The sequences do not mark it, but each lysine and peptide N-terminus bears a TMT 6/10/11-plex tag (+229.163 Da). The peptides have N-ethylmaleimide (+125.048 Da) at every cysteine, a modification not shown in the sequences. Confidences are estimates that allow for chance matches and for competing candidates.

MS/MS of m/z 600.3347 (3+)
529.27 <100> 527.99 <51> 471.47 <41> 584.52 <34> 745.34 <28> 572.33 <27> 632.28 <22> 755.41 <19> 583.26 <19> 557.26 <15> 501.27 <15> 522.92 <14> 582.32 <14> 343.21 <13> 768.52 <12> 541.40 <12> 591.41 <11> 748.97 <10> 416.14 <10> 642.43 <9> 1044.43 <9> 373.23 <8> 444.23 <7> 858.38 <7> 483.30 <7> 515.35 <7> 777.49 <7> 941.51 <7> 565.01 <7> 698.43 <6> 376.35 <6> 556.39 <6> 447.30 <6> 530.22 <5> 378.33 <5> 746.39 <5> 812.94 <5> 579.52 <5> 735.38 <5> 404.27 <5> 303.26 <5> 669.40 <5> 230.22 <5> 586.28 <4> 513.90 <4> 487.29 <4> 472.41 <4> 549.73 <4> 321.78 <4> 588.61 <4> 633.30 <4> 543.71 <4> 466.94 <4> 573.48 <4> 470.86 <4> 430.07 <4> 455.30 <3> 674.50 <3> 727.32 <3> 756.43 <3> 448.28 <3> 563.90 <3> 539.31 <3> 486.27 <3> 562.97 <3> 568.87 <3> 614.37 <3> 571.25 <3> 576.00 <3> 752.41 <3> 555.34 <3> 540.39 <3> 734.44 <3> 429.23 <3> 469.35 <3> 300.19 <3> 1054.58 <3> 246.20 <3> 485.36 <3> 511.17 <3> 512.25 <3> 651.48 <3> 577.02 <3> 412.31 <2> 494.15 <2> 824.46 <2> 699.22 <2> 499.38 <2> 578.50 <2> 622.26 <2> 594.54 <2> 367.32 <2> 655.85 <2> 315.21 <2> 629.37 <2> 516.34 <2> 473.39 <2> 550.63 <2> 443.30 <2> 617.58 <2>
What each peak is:
| m/z | ion |
|---|---|
| 527.99 | b7²⁺ |
| 471.47 | b6²⁺ |
| 584.52 | b8²⁺ |
| 745.34 | y6 |
| 632.28 | y5 |
| 755.41 | b5 |
| 522.92 | y8²⁺ |
| 768.52 | b11-H2O²⁺ |
| 748.97 | b10²⁺ |
| 642.43 | b4 |
| 1044.43 | y8 |
| 858.38 | y7 |
| 941.51 | b6 |
| 746.39 | y6 isotope |
| 404.27 | y4 |
| 633.30 | y5 isotope |
| 756.43 | b5 isotope |
| 571.25 | b3 |
| 1054.58 | b7 |
| 246.20 | y2 |
| 443.30 | b2 |
Peptide: VNQAIWLLCTGAR
Chance of being right: 99%
Error: +3.3 ppm
Explained intensity: 37%
Cleavages seen: 10 of 12
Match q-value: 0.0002
Taxon: Mus musculus
Observed mass: 1797.982 Da

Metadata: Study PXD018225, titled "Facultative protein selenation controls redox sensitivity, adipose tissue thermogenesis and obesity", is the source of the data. The sample derives from Mus musculus. The protease here was trypsin. Acquired on LTQ Orbitrap Velos with CID. MS2 resolution: low (0.5 m/z tolerance).